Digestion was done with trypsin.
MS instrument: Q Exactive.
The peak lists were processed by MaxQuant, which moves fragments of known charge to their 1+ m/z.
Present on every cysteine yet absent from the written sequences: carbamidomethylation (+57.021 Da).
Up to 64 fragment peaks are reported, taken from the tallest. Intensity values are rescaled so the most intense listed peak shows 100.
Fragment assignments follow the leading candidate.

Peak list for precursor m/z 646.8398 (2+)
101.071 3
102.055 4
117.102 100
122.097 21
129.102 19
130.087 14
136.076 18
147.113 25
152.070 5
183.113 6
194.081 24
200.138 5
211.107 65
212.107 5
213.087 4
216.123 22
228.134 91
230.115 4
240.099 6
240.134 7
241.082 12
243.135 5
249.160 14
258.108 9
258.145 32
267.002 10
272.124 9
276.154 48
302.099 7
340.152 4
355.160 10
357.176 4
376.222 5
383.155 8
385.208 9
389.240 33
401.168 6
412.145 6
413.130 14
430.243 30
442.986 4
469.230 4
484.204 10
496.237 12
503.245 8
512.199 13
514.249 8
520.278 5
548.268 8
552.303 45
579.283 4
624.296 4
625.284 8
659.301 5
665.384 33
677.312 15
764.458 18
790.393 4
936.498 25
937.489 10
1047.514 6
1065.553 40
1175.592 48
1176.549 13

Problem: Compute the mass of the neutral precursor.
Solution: 1291.665 Da; that is (m/z − 1.00728) times 2.

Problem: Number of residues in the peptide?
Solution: Peptide length = 11 residues.

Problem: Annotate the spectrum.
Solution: y1 +K at 147.113, y2 +E at 276.154, y3 +I at 389.240, y4 +Y at 552.303, y5 +L at 665.384, y6 +V at 764.458, y8 +GD at 936.498, y9 +E at 1065.553, b2 +VQ at 228.134, b3 +E at 357.176, y1-H2O at 129.102, y1-NH3 at 130.087, y2-H2O at 258.145, y10-H2O at 1175.592, b2-NH3 at 211.107, b3-NH3 at 340.152, b5-NH3 at 512.199, a2 at 200.138, internal QE-CO at 230.115, internal QE-H2O at 240.099, internal IE at 243.135, internal QE at 258.108, internal GDV at 272.124, internal EGD at 302.099, internal VLY at 376.222, internal GDVL at 385.208, internal EGDV at 401.168, imm. Q at 101.071, imm. E at 102.055, imm. Y at 136.076

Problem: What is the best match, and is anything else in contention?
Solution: VQEGDVLYIEK
Probability: 0.99